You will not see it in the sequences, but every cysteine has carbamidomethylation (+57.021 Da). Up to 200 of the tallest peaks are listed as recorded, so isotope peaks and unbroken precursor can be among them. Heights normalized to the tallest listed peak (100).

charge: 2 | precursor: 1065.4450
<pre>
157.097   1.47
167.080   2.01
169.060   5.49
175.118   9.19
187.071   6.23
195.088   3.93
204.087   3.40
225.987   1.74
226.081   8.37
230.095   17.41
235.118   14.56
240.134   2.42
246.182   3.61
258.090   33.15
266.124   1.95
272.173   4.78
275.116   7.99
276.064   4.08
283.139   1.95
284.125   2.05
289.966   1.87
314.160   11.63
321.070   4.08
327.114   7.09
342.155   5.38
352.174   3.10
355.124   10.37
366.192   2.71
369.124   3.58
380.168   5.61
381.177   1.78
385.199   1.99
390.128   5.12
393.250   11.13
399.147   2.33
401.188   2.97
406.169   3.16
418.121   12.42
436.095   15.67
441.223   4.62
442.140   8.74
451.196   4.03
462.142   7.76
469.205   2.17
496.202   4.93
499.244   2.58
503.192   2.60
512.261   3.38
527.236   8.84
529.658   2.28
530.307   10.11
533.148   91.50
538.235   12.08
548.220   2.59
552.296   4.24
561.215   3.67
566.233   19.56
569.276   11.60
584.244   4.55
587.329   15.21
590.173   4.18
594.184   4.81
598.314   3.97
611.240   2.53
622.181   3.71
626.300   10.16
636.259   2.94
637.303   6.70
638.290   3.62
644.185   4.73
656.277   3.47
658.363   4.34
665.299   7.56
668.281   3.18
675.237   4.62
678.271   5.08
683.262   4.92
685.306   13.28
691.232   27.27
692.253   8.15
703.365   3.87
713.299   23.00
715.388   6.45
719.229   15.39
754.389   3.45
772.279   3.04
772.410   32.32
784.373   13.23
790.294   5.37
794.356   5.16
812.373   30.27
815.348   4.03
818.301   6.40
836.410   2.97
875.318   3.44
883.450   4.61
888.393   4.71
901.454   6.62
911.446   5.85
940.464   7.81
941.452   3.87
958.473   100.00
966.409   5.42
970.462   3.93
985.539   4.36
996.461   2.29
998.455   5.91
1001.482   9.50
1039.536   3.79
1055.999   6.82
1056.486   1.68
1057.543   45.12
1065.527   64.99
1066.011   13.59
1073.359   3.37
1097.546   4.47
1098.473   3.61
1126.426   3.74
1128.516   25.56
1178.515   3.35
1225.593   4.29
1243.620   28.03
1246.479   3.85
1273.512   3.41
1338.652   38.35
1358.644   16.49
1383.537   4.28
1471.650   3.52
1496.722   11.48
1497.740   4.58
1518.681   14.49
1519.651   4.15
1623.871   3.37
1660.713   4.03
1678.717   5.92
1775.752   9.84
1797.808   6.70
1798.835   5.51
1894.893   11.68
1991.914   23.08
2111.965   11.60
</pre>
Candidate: AN(-nh3)GEPCCDWVGEGGAGHFVK
How sure: likely
Fragment matches: [(958.473, "y10"), (533.148, "internal PCCD"), (1057.543, "y11"), (772.410, "y8"), (1243.620, "y12"), (1358.644, "y13"), (436.095, "internal CCD"), (719.229, "internal PCCDW"), (587.329, "y5"), (1518.681, "y14"), (418.121, "internal PCC"), (393.250, "y3"), (355.124, "b4"), (530.307, "y4"), (1775.752, "y16"), (226.081, "b3"), (940.464, "y10-H2O"), (462.142, "internal CDW"), (901.454, "y9"), (715.388, "y7"), (818.301, "internal PCCDWV"), (1678.717, "y15"), (169.060, "b2"), (342.155, "internal GHF"), (888.393, "y16^2"), (441.223, "internal GHFV"), (883.450, "y9-H2O"), (658.363, "y6"), (1225.593, "y12-H2O"), (1660.713, "y15-H2O"), (941.452, "y10-NH3"), (1039.536, "y11-H2O"), (561.215, "internal CDWV"), (246.182, "y2"), (284.125, "internal GEP"), (266.124, "internal AGH")]

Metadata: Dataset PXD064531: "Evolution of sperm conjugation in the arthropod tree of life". Peptides were produced with trypsin as the protease. The instrument used was Orbitrap Fusion Lumos.